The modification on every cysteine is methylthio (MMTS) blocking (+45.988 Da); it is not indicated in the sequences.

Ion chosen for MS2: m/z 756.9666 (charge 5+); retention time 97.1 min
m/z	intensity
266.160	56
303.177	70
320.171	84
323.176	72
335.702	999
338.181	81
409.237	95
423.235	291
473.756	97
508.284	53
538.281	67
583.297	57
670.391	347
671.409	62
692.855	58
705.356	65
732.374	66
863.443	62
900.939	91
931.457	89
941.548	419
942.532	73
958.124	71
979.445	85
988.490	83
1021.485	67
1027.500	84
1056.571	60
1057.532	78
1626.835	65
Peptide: SLHKEHLTEGGNM[+15.9949]AFHNHLNDFAHIEDPLERR (90%)
Matched intensity: 63%
Bonds covered: 8 of 31
Organism: Saccharomyces cerevisiae
Observed mass: 3779.797 Da
Assigned peaks:
- 670.39: y5
- 335.70: y5 2+
- 931.46: y15 2+
- 988.49: y16 2+
- 979.45: y25 3+
- 338.18: b3
- 732.37: b6
- 423.24: b7 2+
- 473.76: b8 2+
- 538.28: b9 2+
- 320.17: b3-H2O
- 1057.53: b9-H2O
- 266.16: internal HK
- 508.28: internal LHKE

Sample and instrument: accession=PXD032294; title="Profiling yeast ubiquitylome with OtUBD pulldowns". Sample source (organism): Saccharomyces cerevisiae. Conditions of this sample: material: whole cell lysate, affinity pulldown eluate; medium: YPD; time: mid-exponential phase. Proteins were digested with trypsin. Run on Q Exactive.